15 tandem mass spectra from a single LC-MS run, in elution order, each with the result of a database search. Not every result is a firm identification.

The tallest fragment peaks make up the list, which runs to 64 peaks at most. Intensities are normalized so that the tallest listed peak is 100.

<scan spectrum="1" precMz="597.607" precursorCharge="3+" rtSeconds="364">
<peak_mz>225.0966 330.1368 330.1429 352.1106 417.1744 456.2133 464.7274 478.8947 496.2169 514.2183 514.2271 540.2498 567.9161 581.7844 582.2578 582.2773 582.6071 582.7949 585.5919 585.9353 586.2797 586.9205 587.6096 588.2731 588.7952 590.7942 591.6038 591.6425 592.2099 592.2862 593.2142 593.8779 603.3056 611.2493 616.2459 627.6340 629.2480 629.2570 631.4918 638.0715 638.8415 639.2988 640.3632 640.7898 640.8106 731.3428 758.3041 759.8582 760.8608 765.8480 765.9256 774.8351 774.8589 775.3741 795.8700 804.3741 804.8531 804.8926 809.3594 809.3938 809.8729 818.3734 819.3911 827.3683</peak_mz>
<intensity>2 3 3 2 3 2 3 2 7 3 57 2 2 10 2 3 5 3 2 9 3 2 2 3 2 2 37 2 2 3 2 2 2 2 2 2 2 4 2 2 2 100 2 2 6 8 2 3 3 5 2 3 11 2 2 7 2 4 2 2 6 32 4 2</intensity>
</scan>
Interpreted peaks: 330.1429 is y3 +SSH | 417.1744 is y4 +S | 514.2271 is y5 +P | 629.2570 is y6 +D | 758.3041 is y7 +E | 581.7844 is b10^2 | 639.2988 is b11^2 +D | 731.3428 is b13^2 +PS | 774.8589 is b14^2 +S | 818.3734 is b15^2 +S | 225.0966 is y2-H2O | 496.2169 is y5-H2O | 611.2493 is y6-H2O | 765.8480 is b14-H2O^2 | 591.6038 is parent-H2O^3
Likeliest peptide: ARERFSQSAEDPSSSH (confidence 90%)
Mods: none
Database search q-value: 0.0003

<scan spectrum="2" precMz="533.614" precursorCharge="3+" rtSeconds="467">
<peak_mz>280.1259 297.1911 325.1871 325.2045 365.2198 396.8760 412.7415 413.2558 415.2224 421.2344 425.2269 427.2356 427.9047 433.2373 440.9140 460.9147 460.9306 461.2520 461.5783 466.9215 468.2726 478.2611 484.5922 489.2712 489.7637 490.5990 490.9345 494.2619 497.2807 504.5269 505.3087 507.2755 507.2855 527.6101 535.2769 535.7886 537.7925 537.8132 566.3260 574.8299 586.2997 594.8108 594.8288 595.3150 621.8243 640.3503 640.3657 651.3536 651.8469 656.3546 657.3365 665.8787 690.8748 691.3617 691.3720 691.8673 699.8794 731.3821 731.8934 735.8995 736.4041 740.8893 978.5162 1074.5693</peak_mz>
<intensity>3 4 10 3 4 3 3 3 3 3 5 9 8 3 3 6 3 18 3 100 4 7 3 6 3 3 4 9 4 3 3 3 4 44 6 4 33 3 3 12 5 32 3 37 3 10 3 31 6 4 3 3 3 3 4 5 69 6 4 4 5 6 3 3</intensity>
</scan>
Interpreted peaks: 1074.5693 is y9 | 537.7925 is y9^2 | 594.8108 is y10^2 +N | 651.3536 is y11^2 +L | 699.8794 is y12^2 +P | 466.9215 is y12^3 | 490.5990 is y13^3 +A | 586.2997 is y10-NH3^2 | 690.8748 is y12-H2O^2 | 691.3617 is y12-NH3^2 | 280.1259 is b3-H2O | 731.3821 is b13-H2O^2 | 527.6101 is parent-H2O^3 | 297.1911 is internal PKA | 325.1871 is internal PLN | 490.9345 is y13^3 M+1 | 595.3150 is y10^2 M+1 | 691.3720 is y12-H2O^2 M+1 | 691.8673 is y12-H2O^2 M+2
Likeliest peptide: EAPLNPKANREKMT (confidence 90%)
Mods: none
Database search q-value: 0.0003

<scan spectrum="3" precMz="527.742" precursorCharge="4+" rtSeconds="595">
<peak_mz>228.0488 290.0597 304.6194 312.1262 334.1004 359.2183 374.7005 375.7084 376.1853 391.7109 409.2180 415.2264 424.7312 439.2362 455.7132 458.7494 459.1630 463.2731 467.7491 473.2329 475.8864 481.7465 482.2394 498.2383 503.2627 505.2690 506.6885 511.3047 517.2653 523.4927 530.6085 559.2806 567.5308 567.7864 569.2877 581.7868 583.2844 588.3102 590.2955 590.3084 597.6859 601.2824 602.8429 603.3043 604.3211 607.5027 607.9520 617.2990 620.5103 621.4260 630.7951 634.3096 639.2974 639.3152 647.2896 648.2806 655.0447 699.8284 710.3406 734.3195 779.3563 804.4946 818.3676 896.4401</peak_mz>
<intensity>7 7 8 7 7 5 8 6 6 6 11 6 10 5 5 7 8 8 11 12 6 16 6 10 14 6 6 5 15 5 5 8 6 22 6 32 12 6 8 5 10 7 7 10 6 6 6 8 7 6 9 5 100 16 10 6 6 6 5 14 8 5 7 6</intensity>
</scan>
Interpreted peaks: 647.2896 is y6 | 734.3195 is y7 +S | 481.7465 is b8^2 | 517.2653 is b9^2 +A | 581.7868 is b10^2 +E | 639.2974 is b11^2 +D | 818.3676 is b15^2 | 583.2844 is y6-CH4SO | 473.2329 is b8-NH3^2 | 630.7951 is b11-NH3^2 | 523.4927 is parent-NH3^4
Likeliest peptide: ARERFSQSAEDPSSSHM(ox)GI (confidence 90%)
Mods: oxidation on M17
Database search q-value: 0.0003

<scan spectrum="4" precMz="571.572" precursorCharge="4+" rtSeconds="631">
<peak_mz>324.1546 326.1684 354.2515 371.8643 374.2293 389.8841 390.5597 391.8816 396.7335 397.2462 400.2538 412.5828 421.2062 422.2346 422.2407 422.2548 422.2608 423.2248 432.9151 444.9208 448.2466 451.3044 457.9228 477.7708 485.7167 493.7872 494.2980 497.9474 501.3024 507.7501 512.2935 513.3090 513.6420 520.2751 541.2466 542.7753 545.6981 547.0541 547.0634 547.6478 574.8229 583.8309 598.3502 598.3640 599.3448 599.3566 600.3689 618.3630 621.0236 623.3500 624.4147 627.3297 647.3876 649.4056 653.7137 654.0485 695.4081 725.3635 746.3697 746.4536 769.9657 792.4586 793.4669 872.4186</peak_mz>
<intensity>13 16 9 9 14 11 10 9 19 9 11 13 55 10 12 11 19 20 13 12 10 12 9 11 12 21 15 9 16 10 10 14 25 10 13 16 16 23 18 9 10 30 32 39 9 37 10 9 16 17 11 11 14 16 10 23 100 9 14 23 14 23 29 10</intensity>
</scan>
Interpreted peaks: 501.3024 is y4 | 598.3502 is y5 +P | 695.4081 is y6 +P | 792.4586 is y7 +P | 396.7335 is y7^2 | 493.7872 is y9^2 +PP | 513.3090 is y14^3 | 621.0236 is y17^3 +PPE | 326.1684 is b3 +VPE | 423.2248 is b4 +P | 520.2751 is b5 +P | 746.3697 is b7 +PE | 497.9474 is b14^3 | 599.3566 is y11-H2O^2 | 324.1546 is internal PEP | 354.2515 is internal PKK | 421.2062 is internal PEPP | 451.3044 is internal PPKK | 649.4056 is internal PPKKTP | 513.6420 is y14^3 M+1
Likeliest peptide: VPEPPPEPPKKTPPPPPPKKE (confidence 90%)
Mods: none
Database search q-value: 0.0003

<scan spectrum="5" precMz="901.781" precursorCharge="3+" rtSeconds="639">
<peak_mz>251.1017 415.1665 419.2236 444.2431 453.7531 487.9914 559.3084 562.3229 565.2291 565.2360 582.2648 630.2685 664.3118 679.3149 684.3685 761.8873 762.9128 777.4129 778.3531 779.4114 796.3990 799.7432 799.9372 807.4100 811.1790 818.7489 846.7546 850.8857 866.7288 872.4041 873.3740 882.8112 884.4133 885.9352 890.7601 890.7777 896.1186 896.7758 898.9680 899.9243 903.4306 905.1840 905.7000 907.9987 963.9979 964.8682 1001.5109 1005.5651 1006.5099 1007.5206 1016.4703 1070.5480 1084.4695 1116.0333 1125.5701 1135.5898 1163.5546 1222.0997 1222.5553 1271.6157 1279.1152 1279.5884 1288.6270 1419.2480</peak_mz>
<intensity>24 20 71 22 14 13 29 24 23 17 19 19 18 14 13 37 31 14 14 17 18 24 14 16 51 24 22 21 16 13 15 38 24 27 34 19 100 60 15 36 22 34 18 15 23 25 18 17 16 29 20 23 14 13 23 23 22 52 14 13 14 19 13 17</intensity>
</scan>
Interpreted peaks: 562.3229 is y5 | 777.4129 is y7 +SQ | 898.9680 is y16^2 | 1006.5099 is y18^2 +SQ | 1070.5480 is y19^2 +K | 251.1017 is b2 +SY | 1163.5546 is b10 | 582.2648 is b10^2 | 899.9243 is b16^2 | 1222.5553 is b22^2 | 1279.1152 is b23^2 +L | 444.2431 is y8-H2O^2 | 761.8873 is y14-H2O^2 | 1125.5701 is y20-H2O^2 | 896.1186 is parent-NH3^3
Likeliest peptide: SYGQQKSQQQSSFSQVKSQSSQLK (confidence 90%)
Mods: none
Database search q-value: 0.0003

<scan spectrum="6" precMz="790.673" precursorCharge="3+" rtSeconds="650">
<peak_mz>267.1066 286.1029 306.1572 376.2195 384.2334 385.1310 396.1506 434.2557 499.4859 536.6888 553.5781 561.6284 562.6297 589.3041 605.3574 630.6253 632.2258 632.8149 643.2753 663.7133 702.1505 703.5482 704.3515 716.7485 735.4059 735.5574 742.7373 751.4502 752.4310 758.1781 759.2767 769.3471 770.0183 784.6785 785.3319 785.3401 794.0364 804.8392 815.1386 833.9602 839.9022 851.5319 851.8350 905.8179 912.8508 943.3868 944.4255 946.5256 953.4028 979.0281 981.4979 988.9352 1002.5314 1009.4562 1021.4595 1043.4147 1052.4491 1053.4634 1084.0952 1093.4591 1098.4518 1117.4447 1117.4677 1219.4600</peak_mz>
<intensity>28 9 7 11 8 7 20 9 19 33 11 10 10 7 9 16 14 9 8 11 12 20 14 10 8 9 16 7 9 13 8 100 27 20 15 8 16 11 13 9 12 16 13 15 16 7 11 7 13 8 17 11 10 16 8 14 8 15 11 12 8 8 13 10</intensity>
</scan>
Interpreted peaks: 306.1572 is y2 +MR | 434.2557 is y3 +K | 376.2195 is y6^2 +FGL | 1002.5314 is y9 +GGH | 944.4255 is y18^2 | 1052.4491 is y20^2 +ES | 267.1066 is b2 +HE | 396.1506 is b3 +E | 1098.4518 is b21^2 | 632.2258 is b12-H2O^2 | 784.6785 is parent-H2O^3
Likeliest peptide: HEESSSSSEM(ox)SSSGGHFGLKMR (confidence 90%)
Mods: oxidation on M10
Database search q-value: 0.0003

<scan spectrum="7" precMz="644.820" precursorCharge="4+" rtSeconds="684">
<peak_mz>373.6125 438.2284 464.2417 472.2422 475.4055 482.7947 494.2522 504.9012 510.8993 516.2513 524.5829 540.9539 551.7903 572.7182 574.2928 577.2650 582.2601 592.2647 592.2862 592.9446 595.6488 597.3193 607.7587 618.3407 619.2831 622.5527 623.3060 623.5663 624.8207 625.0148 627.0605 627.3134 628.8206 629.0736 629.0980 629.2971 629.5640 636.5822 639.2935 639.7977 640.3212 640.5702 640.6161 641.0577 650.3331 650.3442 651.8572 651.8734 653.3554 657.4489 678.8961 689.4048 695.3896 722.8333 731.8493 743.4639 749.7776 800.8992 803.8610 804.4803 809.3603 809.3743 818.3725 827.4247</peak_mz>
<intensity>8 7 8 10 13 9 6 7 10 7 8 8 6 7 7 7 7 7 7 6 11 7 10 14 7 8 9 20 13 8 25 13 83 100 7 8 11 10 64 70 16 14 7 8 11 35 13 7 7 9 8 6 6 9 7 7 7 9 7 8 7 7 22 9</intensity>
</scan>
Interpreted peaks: 657.4489 is y6 | 804.4803 is y7 +M(ox) | 650.3442 is y12^2 | 472.2422 is y13^3 +D | 627.0605 is y22^4 | 438.2284 is b7^2 | 639.2935 is b11^2 | 818.3725 is b15^2 | 640.6161 is b17^3 +HM(ox) | 722.8333 is b13-NH3^2 | 809.3603 is b15-H2O^2 | 628.8206 is parent-CH4SO^4 | 640.3212 is parent-H2O^4 | 640.5702 is parent-NH3^4 | 627.3134 is y22^4 M+1 | 629.0736 is parent-CH4SO^4 M+1 | 639.7977 is b11^2 M+1
Likeliest peptide: ARERFSQSAEDPSSSHM(ox)GIKIRA (confidence 90%)
Mods: oxidation on M17
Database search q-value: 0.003

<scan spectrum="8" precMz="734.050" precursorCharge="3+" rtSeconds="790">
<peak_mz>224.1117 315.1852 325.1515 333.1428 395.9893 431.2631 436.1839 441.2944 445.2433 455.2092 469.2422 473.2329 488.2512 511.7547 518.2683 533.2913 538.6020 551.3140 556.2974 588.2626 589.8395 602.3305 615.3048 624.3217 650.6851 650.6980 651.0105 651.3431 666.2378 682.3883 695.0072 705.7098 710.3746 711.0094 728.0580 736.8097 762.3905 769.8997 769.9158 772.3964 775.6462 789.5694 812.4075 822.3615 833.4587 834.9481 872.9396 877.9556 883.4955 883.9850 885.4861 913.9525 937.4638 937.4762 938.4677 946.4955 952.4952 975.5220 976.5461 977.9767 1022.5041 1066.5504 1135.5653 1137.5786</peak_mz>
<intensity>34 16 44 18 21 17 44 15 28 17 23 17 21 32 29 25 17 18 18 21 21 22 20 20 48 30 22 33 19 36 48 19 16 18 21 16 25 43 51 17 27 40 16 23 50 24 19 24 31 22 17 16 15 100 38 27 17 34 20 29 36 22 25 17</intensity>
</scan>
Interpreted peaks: 431.2631 is y4 | 937.4762 is y10 | 469.2422 is y10^2 | 533.2913 is y11^2 +K | 589.8395 is y12^2 +L | 833.4587 is y17^2 | 975.5220 is y20^2 +GQV | 650.6851 is y20^3 | 436.1839 is b4 | 1022.5041 is b10 | 511.7547 is b10^2 | 1135.5653 is b11 +L | 913.9525 is b19^2 | 977.9767 is b20^2 +Q | 728.0580 is parent-H2O^3
Likeliest peptide: SYGQVKSSGQLKSGGSAFGQVK (confidence 90%)
Mods: none
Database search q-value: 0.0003

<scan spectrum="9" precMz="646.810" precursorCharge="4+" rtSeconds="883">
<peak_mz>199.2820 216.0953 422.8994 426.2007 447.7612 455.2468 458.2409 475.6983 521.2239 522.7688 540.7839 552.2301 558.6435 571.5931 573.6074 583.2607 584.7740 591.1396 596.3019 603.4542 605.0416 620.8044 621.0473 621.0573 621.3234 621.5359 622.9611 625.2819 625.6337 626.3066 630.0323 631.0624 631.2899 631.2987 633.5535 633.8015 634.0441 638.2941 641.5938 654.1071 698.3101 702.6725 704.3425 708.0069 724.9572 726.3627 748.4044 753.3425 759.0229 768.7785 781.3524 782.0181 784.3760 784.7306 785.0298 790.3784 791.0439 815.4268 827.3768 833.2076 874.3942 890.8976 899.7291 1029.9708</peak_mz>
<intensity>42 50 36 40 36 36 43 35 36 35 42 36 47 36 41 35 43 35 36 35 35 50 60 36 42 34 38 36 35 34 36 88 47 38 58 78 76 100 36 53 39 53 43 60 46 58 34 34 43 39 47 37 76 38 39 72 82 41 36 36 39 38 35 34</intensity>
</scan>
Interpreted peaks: 540.7839 is y9^2 | 625.6337 is y16^3 | 790.3784 is y20^3 | 216.0953 is b2 +SQ | 781.3524 is b14^2 | 521.2239 is b14^3 | 596.3019 is y10-H2O^2
Likeliest peptide: SQQTQHKGFAM(ox)DEGMSQVRKQF (confidence 50%); else SQQTQHKGFAMDEGM(ox)SQVRKQF (confidence 5%)
Same sequence; the site is what is uncertain.

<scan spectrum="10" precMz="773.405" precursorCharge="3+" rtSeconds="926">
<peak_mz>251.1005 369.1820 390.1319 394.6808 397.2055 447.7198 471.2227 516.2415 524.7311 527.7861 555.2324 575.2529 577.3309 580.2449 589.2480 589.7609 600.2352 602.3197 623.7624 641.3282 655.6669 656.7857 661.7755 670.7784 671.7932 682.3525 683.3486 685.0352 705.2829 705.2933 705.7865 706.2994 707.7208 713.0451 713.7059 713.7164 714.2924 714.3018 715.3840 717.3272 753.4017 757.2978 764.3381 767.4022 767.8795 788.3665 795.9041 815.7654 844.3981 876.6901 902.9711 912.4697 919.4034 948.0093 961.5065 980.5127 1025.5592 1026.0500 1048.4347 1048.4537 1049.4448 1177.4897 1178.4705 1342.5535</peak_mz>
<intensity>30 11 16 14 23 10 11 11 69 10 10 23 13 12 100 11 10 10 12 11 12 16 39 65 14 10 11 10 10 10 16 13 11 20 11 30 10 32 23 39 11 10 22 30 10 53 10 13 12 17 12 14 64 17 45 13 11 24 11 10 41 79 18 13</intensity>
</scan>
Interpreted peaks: 715.3840 is y20^3 | 602.3197 is b6 | 980.5127 is b9 +KSY | 961.5065 is b19^2 | 1025.5592 is b20^2 +K | 447.7198 is y9-H2O^2 | 471.2227 is b5-H2O | 902.9711 is b18-H2O^2 | 767.4022 is parent-H2O^3
Likeliest peptide: SSVSQIKSYGQLKSGGSQVKSY (confidence 60%)

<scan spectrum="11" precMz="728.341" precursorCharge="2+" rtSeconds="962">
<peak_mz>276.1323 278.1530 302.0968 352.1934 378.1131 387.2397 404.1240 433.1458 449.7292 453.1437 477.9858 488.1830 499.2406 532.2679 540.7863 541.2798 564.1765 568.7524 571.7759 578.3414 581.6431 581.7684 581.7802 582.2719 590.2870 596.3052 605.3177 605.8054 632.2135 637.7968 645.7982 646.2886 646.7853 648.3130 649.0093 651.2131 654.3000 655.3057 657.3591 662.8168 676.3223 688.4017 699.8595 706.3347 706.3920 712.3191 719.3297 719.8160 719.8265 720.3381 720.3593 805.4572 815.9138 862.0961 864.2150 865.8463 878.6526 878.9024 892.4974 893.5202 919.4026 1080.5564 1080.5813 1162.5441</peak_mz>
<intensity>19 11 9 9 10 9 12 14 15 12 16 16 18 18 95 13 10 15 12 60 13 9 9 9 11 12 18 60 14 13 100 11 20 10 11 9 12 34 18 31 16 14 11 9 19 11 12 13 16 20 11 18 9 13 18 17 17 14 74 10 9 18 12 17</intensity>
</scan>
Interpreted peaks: 578.3414 is y4 | 805.4572 is y6 +QV | 892.4974 is y7 +S | 1080.5564 is y9 +GM | 540.7863 is y9^2 | 605.3177 is y10^2 +E | 662.8168 is y11^2 +D | 433.1458 is b4 | 564.1765 is b5 +M | 651.2131 is b6 +S | 1162.5441 is b10 | 581.7684 is b10^2 | 645.7982 is b11^2 +Q | 276.1323 is y2-H2O | 532.2679 is y9-NH3^2 | 596.3052 is y10-H2O^2 | 654.3000 is y11-NH3^2 | 719.3297 is parent-H2O^2 | 719.8265 is parent-NH3^2 | 302.0968 is internal DEG | 582.2719 is b10^2 M+1
Likeliest peptide: MDEGMSQVRKQF (confidence 99%)
Mods: none
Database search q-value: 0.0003

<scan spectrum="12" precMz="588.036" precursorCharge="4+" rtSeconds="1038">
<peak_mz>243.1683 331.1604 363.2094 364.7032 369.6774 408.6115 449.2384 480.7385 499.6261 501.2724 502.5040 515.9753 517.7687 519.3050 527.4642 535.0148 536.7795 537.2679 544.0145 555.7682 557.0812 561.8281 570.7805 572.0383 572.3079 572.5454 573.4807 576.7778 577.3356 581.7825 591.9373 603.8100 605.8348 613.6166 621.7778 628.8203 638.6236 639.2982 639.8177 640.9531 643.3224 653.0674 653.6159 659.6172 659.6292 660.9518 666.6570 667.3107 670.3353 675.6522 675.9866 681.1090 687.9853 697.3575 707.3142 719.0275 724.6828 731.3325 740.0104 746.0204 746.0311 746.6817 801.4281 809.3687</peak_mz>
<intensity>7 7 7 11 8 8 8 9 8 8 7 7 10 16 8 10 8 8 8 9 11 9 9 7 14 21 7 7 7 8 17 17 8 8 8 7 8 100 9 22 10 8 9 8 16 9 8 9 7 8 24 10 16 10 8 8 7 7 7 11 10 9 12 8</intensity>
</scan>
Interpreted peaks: 577.3356 is y5 | 801.4281 is y7 +SH | 536.7795 is y10^2 +PSS | 581.7825 is b10^2 | 639.2982 is b11^2 +D | 731.3325 is b13^2 +PS | 659.6172 is b18^3 | 740.0104 is b20^3 +IK | 243.1683 is y2-NH3 | 697.3575 is y6-NH3 | 643.3224 is b5-NH3 | 809.3687 is b15-H2O^2 | 572.0383 is parent-CH4SO^4
Likeliest peptide: ARERFSQSAEDPSSSHM(ox)GIKI (confidence 90%)
Mods: oxidation on M17
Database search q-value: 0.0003

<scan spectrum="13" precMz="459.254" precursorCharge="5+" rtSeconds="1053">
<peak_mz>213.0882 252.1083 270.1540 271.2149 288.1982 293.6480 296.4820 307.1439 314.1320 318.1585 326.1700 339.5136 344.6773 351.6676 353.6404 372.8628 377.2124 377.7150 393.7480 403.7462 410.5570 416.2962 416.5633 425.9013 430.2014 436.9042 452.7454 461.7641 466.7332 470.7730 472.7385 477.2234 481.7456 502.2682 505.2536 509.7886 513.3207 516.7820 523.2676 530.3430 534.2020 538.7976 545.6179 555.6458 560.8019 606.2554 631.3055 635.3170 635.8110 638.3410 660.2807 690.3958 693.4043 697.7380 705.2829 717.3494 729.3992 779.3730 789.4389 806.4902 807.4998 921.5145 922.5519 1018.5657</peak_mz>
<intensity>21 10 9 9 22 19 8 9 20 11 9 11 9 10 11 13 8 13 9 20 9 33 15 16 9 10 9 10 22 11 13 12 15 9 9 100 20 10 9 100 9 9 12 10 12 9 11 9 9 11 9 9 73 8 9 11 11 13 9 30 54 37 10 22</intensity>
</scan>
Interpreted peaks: 288.1982 is y2 +LR | 416.2962 is y3 +K | 530.3430 is y4 +N | 693.4043 is y5 +Y | 806.4902 is y6 +L | 403.7462 is y6^2 | 921.5145 is y7 +D | 1018.5657 is y8 +P | 509.7886 is y8^2 | 638.3410 is y16^3 | 631.3055 is b5 | 513.3207 is y4-NH3 | 452.7454 is y7-NH3^2 | 477.2234 is b4-NH3 | 472.7385 is b8-NH3^2 | 213.0882 is internal PD | 252.1083 is internal HN | 314.1320 is internal TPD | 326.1700 is internal PDL
Likeliest peptide: KHNNHMAKVLTPDLYNKLR (confidence 99%)
Mods: none
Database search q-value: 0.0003

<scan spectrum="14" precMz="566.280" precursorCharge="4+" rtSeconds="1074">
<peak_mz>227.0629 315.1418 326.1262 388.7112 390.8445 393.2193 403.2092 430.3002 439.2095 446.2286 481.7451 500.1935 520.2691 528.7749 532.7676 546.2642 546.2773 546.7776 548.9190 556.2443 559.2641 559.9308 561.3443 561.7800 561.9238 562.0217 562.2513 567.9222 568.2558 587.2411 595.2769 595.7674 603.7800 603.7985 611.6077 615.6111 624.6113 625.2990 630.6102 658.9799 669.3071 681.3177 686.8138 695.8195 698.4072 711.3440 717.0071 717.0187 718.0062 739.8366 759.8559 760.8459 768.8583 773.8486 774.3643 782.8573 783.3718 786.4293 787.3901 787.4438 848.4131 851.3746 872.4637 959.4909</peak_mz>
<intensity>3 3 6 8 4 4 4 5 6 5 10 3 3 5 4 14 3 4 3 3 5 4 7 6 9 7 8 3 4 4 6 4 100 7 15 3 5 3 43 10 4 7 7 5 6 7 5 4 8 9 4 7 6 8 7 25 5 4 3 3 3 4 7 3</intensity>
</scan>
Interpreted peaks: 430.3002 is y4 | 561.3443 is y5 +M | 698.4072 is y6 +H | 393.2193 is y7^2 +S | 872.4637 is y8 +S | 959.4909 is y9 +S | 528.7749 is y10^2 +P | 446.2286 is b7^2 | 481.7451 is b8^2 +A | 546.2642 is b9^2 +E | 603.7800 is b10^2 +D | 695.8195 is b12^2 +PS | 782.8573 is b14^2 +SS | 851.3746 is b15^2 +H | 567.9222 is b15^3 | 611.6077 is b16^3 +M | 630.6102 is b17^3 +G | 520.2691 is y10-NH3^2 | 787.3901 is b6-NH3 | 595.2769 is b10-NH3^2 | 686.8138 is b12-H2O^2 | 773.8486 is b14-H2O^2 | 561.7800 is parent-H2O^4 | 562.0217 is parent-NH3^4 | 326.1262 is internal HMG | 439.2095 is internal HMGI | 568.2558 is b15^3 M+1
Likeliest peptide: RERFSQSAEDPSSSHMGIKI (confidence 99%)
Mods: none
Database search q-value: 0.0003

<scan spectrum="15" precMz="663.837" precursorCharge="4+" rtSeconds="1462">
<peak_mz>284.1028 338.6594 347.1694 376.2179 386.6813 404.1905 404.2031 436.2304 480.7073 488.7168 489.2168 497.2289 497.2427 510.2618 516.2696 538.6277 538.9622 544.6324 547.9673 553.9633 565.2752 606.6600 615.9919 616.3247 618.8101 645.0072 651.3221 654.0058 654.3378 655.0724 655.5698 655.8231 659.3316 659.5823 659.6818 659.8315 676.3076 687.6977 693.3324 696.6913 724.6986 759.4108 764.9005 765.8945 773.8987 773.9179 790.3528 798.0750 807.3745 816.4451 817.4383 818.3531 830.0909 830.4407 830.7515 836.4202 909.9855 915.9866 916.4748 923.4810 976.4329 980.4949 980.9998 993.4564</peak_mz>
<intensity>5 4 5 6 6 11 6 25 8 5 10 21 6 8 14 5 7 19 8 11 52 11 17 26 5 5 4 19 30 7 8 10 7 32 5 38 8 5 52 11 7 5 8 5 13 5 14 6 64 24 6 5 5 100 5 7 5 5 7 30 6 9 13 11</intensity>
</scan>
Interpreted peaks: 436.2304 is y3 +NRF | 565.2752 is y4 +E | 693.3324 is y5 +Q | 347.1694 is y5^2 | 807.3745 is y6 +N | 404.1905 is y6^2 | 993.4564 is y7 +W | 497.2289 is y7^2 | 773.8987 is b13^2 | 516.2696 is b13^3 | 830.4407 is b14^2 +L | 553.9633 is b14^3 | 923.4810 is b15^2 +W | 615.9919 is b15^3 | 980.4949 is b16^2 +N | 654.0058 is b16^3 | 696.6913 is b17^3 +Q | 676.3076 is y5-NH3 | 338.6594 is y5-NH3^2 | 790.3528 is y6-NH3 | 976.4329 is y7-NH3 | 488.7168 is y7-NH3^2 | 764.9005 is b13-H2O^2 | 659.3316 is parent-H2O^4 | 659.5823 is parent-NH3^4 | 616.3247 is b15^3 M+1 | 654.3378 is b16^3 M+1 | 659.8315 is parent-NH3^4 M+1 | 980.9998 is b16^2 M+1
Likeliest peptide: (ac)-TTHRLVMVRHGESLWNQENRF (confidence 90%)
Mods: acetylation on the N-terminus
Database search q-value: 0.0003

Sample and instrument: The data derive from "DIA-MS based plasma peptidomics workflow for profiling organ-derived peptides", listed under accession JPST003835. Sampled organism(s): Mus musculus. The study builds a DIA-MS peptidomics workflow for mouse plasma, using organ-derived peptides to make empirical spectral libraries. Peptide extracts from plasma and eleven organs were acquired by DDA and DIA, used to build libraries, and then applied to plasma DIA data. The sample: material: muscle; extract: endogenous peptide extract. Data were acquired on peptides that had not been treated with a protease. The instrument used was timsTOF HT.